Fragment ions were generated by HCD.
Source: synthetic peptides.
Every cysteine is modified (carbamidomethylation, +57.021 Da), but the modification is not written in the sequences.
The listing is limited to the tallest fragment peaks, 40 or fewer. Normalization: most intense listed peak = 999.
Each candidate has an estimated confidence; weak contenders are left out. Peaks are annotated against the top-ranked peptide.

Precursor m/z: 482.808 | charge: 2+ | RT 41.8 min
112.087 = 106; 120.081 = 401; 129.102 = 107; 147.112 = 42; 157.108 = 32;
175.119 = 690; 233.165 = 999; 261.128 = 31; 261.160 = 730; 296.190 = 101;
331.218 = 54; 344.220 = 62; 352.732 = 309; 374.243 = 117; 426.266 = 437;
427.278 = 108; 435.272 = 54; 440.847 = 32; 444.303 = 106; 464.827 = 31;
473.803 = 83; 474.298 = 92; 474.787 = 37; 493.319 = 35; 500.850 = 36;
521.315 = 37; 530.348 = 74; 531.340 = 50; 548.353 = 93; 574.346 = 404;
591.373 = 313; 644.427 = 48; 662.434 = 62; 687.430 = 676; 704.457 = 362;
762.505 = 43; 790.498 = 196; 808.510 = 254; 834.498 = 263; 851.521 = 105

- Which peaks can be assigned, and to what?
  {"y1": 175.119, "y2": 331.218, "y3": 444.303, "y4": 591.373, "y4^2+": 296.190, "y5": 704.457, "y5^2+": 352.732, "y6": 851.521, "y6^2+": 426.266, "b2": 261.160, "b3": 374.243, "b4": 521.315, "b6": 790.498, "y1-H2O": 157.108, "y3-NH3": 427.278, "y4-NH3": 574.346, "y5-NH3": 687.430, "y5-NH3^2+": 344.220, "y6-NH3": 834.498, "a2": 233.165, "a4": 493.319, "a6": 762.505, "p-H2O^2+": 473.803, "p-NH3^2+": 474.298, "int. LFIR": 530.348, "imm(R-NH3)": 112.087, "imm(F)": 120.081}

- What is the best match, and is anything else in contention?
  LFLFIRR
Chance of being right: 99%

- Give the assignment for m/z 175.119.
  m/z 175.119 is labelled y1, which refers to the last residue (R), charge 1+.

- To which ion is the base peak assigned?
  At m/z 233.165: a2, corresponding to the first 2 residues (LF), charge 1+, minus CO.

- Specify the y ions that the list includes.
  y1, y2, y3, y4, y5 and y6.

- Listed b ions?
  b2, b3, b4 and b6.